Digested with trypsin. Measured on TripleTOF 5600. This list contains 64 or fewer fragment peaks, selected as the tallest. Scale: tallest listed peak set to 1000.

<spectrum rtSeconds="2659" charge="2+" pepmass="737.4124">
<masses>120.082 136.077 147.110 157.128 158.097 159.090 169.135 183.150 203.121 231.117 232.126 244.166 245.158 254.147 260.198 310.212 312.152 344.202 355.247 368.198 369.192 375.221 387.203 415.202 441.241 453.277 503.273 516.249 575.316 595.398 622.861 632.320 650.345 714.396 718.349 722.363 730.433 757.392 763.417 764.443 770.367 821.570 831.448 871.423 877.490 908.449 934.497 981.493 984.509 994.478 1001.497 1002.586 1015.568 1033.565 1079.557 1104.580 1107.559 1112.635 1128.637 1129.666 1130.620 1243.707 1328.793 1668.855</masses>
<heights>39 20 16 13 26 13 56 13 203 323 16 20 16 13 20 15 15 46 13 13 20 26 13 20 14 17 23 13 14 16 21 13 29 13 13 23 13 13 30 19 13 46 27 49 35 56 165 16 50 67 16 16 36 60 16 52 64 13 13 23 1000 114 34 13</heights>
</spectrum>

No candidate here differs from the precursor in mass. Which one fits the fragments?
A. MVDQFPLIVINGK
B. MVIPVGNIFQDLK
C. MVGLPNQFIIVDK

B, peptide MVIPVGNIFQDLK.

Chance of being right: 0.99
Fragment ions: 120.08 -> imm. F | 147.11 -> y(1)+ | 203.12 -> a(2)+ | 231.12 -> b(2)+ | 260.20 -> y(2)+ | 310.21 -> internal VIP | 344.20 -> b(3)+ | 375.22 -> y(3)+ | 503.27 -> y(4)+ | 650.35 -> y(5)+ | 877.49 -> y(7)+ | 934.50 -> y(8)+ | 1015.57 -> y(9)-H2O+ | 1033.57 -> y(9)+ | 1130.62 -> y(10)+ | 1243.71 -> y(11)+